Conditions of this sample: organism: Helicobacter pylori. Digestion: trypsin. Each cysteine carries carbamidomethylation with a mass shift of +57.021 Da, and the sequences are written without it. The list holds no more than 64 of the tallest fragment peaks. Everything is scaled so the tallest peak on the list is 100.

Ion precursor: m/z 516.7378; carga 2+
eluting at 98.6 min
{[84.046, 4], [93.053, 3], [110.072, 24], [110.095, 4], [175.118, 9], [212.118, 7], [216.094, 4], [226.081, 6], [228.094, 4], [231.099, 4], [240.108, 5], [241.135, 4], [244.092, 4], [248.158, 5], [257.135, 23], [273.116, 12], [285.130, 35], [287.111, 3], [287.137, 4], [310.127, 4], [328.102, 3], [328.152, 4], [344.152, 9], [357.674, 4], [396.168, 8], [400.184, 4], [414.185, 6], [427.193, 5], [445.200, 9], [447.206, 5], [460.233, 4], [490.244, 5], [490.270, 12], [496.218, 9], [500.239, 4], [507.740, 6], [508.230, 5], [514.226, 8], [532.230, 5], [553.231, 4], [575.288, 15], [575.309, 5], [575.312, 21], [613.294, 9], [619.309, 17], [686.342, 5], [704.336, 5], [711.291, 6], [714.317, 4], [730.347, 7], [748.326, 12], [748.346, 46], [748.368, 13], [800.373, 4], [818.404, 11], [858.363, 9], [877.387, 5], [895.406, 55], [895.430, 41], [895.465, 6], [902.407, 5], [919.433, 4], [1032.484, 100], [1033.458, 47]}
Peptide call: HFEESVER, probability 98%
Mods: none; Monoisotopic mass: 1031.4672 Da; Precursor mass error: -6.0 ppm; Explained intensity: 36%; Precursor neutral mass: 1031.461 Da; Residues whose order the peaks leave open: S5-E7
Labelled peaks: 895.406 [y7+] | 748.346 [y6+] | 285.130 [b2+] | 110.072 [imm(H)] | 257.135 [a2+] | 619.309 [y5+] | 490.270 [y4+] | 858.363 [b7+] | 175.118 [y1+] | 396.168 [b3-H2O+] | 730.347 [y6-H2O+] | 507.740 [precursor-H2O++] | 414.185 [b3+] | 508.230 [precursor-NH3++] | 287.137 [y2-NH3+]